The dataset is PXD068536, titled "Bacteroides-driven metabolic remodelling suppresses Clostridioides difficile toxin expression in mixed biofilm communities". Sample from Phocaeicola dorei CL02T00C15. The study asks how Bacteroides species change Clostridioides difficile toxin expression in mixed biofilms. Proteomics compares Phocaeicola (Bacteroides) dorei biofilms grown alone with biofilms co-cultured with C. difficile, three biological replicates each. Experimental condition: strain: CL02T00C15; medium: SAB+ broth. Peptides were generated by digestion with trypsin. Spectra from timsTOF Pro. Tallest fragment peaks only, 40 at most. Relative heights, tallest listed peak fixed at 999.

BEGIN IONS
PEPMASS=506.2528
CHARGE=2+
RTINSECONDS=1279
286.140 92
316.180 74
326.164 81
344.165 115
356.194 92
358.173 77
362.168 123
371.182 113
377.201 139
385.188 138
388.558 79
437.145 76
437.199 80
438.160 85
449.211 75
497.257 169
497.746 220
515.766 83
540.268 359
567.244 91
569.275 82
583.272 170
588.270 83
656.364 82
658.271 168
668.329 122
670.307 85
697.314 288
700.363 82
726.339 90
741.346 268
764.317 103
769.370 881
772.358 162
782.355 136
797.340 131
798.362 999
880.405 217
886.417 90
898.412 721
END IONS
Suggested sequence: IETQYTEK
Probability: 99%
Modifications: none; Molecular formula: C44H70N10O17; Monoisotopic mass: 1010.4920 Da; Error: -1.0 ppm; Explained intensity: 35%; Residues whose order the peaks leave open: T6-K8
Ions assigned:
- 377.201: y3
- 385.188: y6++
- 540.268: y4
- 668.329: y5
- 769.370: y6
- 880.405: y7-H2O
- 898.412: y7